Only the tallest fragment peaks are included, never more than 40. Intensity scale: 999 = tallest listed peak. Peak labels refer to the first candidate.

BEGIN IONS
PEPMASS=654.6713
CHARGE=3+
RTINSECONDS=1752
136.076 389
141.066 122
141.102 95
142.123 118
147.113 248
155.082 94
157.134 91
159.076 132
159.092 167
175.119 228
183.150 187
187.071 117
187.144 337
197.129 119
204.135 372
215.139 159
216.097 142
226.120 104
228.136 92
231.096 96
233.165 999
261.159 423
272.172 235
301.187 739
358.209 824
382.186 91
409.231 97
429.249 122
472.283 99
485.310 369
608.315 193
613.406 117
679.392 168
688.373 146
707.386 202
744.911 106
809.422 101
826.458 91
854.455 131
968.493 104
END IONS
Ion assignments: 159.076 (a2) | 175.119 (y1) | 187.071 (b2) | 228.136 (y4-NH3²⁺) | 358.209 (y3-NH3) | 429.249 (y8²⁺) | 472.283 (y4) | 688.373 (y12²⁺) | 744.911 (y13²⁺) | 809.422 (y14²⁺)
Proposed peptide: ADASEIFELETAGRPSLR, probable, 90%
Modified residues: none
Molecular formula: C84H136N24O30
Theoretical neutral mass: 1960.9854 Da
Bonds covered: 7 of 17
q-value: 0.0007
Organism: Nitrospira moscoviensis
Precursor neutral mass: 1960.992 Da

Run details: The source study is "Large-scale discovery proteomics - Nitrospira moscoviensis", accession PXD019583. Species sampled: Nitrospira moscoviensis. Sample conditions: strain: M-1; genome: NZ_CP011801.1; material: cells; medium: NOB mineral salts medium with nitrite; setting: membrane bioreactor, steady state; extract: membrane protein fraction (DDM solubilised). Protease: trypsin. The measurements were made on Q Exactive.